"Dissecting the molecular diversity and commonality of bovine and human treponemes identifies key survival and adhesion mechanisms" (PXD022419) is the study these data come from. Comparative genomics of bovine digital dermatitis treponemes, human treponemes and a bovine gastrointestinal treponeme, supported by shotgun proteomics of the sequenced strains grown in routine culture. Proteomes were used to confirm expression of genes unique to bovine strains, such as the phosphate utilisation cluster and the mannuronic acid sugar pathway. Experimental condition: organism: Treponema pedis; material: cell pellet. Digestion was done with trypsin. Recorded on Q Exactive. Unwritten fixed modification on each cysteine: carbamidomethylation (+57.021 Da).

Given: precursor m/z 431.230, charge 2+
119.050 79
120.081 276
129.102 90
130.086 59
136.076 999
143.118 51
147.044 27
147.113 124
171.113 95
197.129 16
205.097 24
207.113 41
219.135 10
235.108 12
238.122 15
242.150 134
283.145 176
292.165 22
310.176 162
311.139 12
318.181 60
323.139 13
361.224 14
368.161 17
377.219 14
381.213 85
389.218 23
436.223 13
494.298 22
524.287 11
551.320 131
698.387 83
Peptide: YFGLAYK (secure)
Modifications: none; Backbone bonds with an ion: 6 of 6; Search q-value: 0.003; Measured neutral mass: 860.445 Da; Cleavage: one end was not made by the enzyme; Residues whose order the peaks leave open: none
Marked peaks: 120.081 imm. F, 129.102 y1-H2O, 130.086 y1-NH3, 136.076 imm. Y, 143.118 int. GL-CO, 147.113 y1, 171.113 int. GL, 205.097 int. FG, 207.113 int. AY-CO, 235.108 int. AY, 242.150 int. GLA, 283.145 a2, 292.165 y2-H2O, 310.176 y2, 311.139 b2, 318.181 int. FGL, 368.161 b3, 381.213 y3, 389.218 int. FGLA, 494.298 y4, 551.320 y5, 698.387 y6